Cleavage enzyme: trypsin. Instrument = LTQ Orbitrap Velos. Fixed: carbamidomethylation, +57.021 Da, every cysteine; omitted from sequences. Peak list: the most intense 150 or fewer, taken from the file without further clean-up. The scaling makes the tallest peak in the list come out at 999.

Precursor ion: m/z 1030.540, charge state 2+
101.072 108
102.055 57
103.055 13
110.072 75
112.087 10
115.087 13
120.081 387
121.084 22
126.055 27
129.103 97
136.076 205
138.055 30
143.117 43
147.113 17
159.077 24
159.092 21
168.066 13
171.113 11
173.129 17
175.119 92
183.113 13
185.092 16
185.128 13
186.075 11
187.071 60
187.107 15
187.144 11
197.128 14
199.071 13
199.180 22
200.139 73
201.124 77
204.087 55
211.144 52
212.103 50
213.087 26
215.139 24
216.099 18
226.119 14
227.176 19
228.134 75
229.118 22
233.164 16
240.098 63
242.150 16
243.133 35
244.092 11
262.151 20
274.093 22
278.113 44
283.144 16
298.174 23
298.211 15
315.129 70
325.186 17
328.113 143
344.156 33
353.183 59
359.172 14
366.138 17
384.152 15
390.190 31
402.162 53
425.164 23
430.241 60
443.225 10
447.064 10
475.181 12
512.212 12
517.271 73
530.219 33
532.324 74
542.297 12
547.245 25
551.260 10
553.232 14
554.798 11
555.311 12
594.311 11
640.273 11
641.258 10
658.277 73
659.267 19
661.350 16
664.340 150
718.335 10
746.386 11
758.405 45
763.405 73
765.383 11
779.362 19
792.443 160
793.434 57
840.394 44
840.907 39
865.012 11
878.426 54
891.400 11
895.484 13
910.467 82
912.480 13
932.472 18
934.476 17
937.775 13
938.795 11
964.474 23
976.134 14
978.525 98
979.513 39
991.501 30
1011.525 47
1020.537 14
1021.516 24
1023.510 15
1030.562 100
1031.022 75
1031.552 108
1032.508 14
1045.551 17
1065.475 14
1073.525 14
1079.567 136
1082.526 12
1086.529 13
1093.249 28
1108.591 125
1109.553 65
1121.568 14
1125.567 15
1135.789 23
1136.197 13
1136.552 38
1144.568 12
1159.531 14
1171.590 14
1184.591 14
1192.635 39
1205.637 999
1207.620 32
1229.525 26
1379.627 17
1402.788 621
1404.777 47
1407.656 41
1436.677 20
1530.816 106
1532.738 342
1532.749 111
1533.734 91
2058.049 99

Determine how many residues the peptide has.
17 amino acid residues.

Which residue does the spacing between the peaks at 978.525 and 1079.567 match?
Spacing 101.042 -> threonine (T), residue mass 101.048.

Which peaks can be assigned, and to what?
- imm. Q, 101.07
- imm. R-NH3, 112.09
- imm. F, 120.08
- imm. F isotope, 121.08
- imm. Y, 136.08
- a2, 159.08
- imm. W, 159.09
- y1, 175.12
- b2, 187.07
- b3, 315.13
- QSQ internal, 344.16
- b4-H2O, 384.15
- b4, 402.16
- b5-H2O, 512.21
- b5, 530.22
- y4, 532.32
- b6-H2O, 640.27
- b6-NH3, 641.26
- b6, 658.28
- y6, 792.44
- b9-NH3, 964.47
- y7, 978.53
- y8, 1079.57
- y11, 1402.79

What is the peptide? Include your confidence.
DAQSQQPLLTWPYPFLR, probability 90%